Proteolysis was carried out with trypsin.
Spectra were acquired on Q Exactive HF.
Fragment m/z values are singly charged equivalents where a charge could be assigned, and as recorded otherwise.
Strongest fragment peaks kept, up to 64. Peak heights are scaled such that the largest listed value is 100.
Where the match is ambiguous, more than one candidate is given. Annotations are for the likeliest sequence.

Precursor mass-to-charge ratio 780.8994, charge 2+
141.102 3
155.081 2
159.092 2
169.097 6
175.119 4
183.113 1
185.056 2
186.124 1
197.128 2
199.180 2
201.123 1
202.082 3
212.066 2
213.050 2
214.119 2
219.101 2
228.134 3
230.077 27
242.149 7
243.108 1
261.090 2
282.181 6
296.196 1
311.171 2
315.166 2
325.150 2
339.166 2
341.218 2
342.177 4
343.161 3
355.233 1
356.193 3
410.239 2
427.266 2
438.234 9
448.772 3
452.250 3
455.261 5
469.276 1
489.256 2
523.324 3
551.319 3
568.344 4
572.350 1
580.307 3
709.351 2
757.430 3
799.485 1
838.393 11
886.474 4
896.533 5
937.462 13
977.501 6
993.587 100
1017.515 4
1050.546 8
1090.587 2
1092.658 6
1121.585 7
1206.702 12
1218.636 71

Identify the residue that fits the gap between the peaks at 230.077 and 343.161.
The spacing comes out at 113.084. That corresponds to leucine or isoleucine (L/I), residue mass 113.084.

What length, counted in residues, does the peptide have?
13 residues long.

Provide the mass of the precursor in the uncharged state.
1559.784 Da, found by subtracting 1.00728 from the m/z and multiplying the difference by 2.

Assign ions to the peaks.
* 175.119 = y1
* 202.082 = a2
* 212.066 = b2-H2O
* 213.050 = b2-NH3
* 230.077 = b2
* 282.181 = internal IPA
* 315.166 = a3
* 325.150 = b3-H2O
* 343.161 = b3
* 580.307 = y4
* 709.351 = y5
* 838.393 = y6
* 937.462 = y7
* 1050.546 = y8
* 1121.585 = y9
* 1218.636 = y10

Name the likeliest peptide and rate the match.
  DNIPALVEEYLER - 99%

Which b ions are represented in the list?
b2 and b3.

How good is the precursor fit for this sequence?
Taking 780.8988 as the calculated m/z, the error equals +0.7 ppm.